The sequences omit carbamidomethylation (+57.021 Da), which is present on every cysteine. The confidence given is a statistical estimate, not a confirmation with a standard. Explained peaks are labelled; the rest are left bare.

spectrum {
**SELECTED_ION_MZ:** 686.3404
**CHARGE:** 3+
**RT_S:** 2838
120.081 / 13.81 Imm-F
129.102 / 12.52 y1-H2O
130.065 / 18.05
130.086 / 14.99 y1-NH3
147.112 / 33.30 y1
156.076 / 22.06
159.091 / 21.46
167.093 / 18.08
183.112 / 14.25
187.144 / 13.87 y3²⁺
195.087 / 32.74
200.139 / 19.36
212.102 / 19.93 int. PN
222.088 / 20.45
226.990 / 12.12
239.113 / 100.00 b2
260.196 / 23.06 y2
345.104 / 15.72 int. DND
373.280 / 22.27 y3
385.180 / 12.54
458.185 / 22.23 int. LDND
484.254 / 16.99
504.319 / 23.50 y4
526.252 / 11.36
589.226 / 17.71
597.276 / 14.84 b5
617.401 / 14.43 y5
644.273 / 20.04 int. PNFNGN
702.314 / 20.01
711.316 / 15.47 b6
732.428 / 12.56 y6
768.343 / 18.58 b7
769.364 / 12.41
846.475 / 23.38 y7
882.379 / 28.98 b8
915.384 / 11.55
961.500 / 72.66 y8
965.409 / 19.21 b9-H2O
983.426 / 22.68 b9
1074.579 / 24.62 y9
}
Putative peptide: THPNFNGNTLDNDIMLIK (99%)
Mass error: -2.6 ppm
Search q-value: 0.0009
Source protein: Trypsin (P00761)
Residues: 80-97
Species: Sus scrofa

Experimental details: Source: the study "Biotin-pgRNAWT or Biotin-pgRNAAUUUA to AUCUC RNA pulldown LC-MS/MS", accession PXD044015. The sample originates from Homo sapiens. Protease: trypsin. Instrument: Orbitrap Exploris 480 (fragmentation by HCD).